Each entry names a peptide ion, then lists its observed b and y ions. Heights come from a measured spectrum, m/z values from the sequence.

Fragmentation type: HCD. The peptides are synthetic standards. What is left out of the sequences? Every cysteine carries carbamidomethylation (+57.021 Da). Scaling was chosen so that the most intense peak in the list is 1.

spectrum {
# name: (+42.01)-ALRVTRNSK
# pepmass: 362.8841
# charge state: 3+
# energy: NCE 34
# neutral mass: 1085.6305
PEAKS
{147.113, 0.55} y1+,{227.139, 0.16} b2+
{234.145, 0.20} y2+,{348.188, 0.05} y3+
{352.706, 0.17} y6++,{370.232, 1.00} b6++
{383.240, 0.68} b3+,{427.254, 0.99} b7++
{430.757, 0.16} y7++,{470.770, 0.66} b8++
{482.309, 0.23} b4+,{487.299, 1.00} y8++
{504.289, 0.12} y4+,{583.356, 0.28} b5+
{605.337, 0.24} y5+,{704.405, 0.28} y6+
}

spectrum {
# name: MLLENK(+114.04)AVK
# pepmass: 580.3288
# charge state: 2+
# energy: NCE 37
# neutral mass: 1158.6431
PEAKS
{147.113, 0.90} y1+,{245.132, 0.71} b2+
{317.218, 0.17} y3+,{358.216, 0.10} b3+
{559.356, 0.19} y4+,{673.399, 0.46} y5+
{802.442, 0.84} y6+,{915.526, 1.00} y7+
{1028.610, 0.24} y8+
}

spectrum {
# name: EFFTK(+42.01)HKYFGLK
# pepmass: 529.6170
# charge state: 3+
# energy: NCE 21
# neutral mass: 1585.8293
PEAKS
{147.113, 0.06} y1+,{277.118, 0.10} b2+
{378.226, 0.04} y6++,{446.756, 0.08} y7++
{464.287, 0.01} y4+,{531.808, 0.16} y8++
{582.332, 0.42} y9++,{627.350, 0.05} y5+
{655.866, 1.00} y10++,{720.869, 0.08} b11++
{729.401, 0.11} y11++
}

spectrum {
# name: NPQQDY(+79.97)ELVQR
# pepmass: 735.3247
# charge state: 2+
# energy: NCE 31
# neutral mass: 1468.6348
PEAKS
{175.119, 0.22} y1+,{212.103, 0.11} b2+
{303.178, 0.46} y2+,{340.162, 0.18} b3+
{402.246, 0.33} y3+,{468.220, 0.03} b4+
{501.718, 0.03} y7++,{515.330, 0.22} y4+
{565.748, 0.04} y8++,{583.247, 0.01} b5+
{629.777, 0.06} y9++,{644.373, 0.18} y5+
{678.303, 1.00} y10++,{887.402, 0.33} y6+
{955.319, 0.01} b7+,{1002.429, 0.58} y7+
{1068.403, 0.04} b8+,{1130.488, 0.10} y8+
}

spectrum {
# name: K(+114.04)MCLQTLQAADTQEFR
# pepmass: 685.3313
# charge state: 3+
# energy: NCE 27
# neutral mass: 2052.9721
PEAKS
{175.119, 0.09} y1+,{322.187, 0.14} y2+
{324.154, 0.02} b4++,{340.672, 0.03} y5++
{374.186, 0.09} b2+,{388.183, 0.07} b5++
{438.707, 0.21} b6++,{451.230, 0.09} y3+
{495.249, 0.05} b7++,{533.252, 0.04} y9++
{534.216, 0.09} b3+,{559.278, 0.10} b8++
{579.289, 0.14} y4+,{594.797, 0.13} b9++
{647.300, 0.15} b4+,{680.336, 0.38} y5+
{775.359, 0.23} b5+,{795.363, 0.68} y6+
{866.400, 0.74} y7+,{876.407, 0.51} b6+
{937.437, 1.00} y8+,{989.491, 0.28} b7+
{1065.496, 0.75} y9+,{1117.549, 0.06} b8+
{1178.580, 0.07} y10+,{1279.628, 0.04} y11+
}